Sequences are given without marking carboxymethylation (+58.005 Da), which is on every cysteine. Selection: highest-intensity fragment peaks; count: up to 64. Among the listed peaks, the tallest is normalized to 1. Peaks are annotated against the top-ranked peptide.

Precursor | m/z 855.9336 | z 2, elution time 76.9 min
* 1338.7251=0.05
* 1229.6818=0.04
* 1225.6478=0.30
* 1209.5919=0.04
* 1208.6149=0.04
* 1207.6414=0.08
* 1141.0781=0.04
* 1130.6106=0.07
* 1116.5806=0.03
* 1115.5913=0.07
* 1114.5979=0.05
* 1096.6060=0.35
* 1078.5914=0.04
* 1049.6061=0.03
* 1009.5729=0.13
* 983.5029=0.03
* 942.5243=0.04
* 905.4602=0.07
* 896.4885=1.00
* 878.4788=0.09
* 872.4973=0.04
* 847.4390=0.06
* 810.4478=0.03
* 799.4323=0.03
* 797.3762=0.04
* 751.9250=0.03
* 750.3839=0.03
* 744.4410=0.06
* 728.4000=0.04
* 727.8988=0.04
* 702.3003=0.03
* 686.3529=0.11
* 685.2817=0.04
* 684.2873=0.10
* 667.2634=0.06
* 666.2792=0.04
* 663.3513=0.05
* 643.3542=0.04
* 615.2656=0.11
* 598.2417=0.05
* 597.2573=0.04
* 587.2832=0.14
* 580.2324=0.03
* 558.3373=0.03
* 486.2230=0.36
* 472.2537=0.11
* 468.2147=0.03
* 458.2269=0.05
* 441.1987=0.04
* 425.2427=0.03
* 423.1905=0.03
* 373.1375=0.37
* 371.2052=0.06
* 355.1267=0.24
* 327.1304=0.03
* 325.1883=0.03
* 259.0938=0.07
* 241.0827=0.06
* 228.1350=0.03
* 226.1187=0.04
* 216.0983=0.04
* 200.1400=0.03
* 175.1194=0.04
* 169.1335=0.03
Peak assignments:
y3 371.2052
y4 472.2537
y5 587.2832
y6 686.3529
y7 799.4323
y8 896.4885
y9 1009.5729
y10 1096.6060
y11 1225.6478
y12 1338.7251
b2 259.0938
b3 373.1375
b4 486.2230
b5 615.2656
b6 702.3003
y8-H2O 878.4788
y10-H2O 1078.5914
y11-H2O 1207.6414
y11-NH3 1208.6149
b2-H2O 241.0827
b3-H2O 355.1267
b4-H2O 468.2147
b5-H2O 597.2573
b5-NH3 598.2417
b6-H2O 684.2873
b7-H2O 797.3762
a4 458.2269
int. NL-CO 200.1400
int. TN 216.0983
int. NL 228.1350
int. PLVD 425.2427
int. PLVDTH 663.3513
Likeliest peptide: [+27.9949]-ETNLESLPLVDTHSK
Confidence in the match: 85%
PTMs: formylation on the N-terminus
Theoretical neutral mass: 1709.8472 Da
Error: +3.2 ppm
Bonds covered: 11 of 14
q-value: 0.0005

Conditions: Sample organism: Sus scrofa. Sample conditions: material: vocal fold; treatment: decellularized. Digest: trypsin. Recorded on Orbitrap Fusion.